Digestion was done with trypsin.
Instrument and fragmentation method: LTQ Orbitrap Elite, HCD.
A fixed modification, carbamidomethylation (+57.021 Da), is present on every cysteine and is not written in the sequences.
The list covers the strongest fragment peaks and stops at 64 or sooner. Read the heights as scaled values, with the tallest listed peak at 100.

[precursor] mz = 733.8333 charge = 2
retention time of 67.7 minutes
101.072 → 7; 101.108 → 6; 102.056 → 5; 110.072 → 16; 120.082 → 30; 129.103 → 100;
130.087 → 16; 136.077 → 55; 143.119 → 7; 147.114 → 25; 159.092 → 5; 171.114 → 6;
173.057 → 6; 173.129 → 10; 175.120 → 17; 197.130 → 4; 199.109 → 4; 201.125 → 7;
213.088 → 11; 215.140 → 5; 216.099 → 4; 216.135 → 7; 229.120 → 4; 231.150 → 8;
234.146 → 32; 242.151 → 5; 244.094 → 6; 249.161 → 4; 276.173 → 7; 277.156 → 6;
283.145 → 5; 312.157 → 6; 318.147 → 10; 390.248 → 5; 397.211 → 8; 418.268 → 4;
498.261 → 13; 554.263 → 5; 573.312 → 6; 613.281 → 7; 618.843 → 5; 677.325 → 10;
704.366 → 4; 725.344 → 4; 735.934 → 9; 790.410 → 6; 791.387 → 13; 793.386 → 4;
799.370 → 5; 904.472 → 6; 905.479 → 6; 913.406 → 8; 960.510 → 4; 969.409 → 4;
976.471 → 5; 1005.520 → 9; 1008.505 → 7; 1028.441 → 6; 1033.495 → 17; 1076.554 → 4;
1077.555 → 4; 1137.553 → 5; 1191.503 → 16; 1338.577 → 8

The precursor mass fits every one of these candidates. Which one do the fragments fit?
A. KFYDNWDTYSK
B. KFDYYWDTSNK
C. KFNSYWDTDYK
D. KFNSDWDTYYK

KFYDNWDTYSK, option A. Count the b and y ions that match: 13 for A, 6 for B, 4 for C and 4 for D.

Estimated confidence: 0.90
Ions assigned:
  129.103 y1-H2O
  136.077 immonium Y
  234.146 y2
  120.082 immonium F
  147.114 y1
  130.087 y1-NH3
  1191.503 y9
  498.261 y4
  1338.577 y10
  913.406 y7
  397.211 y3
  216.135 y2-H2O
  613.281 y5
  276.173 b2
  1028.441 y8
  101.108 a1
  159.092 immonium W
  799.370 y6
  554.263 b4
  969.409 b7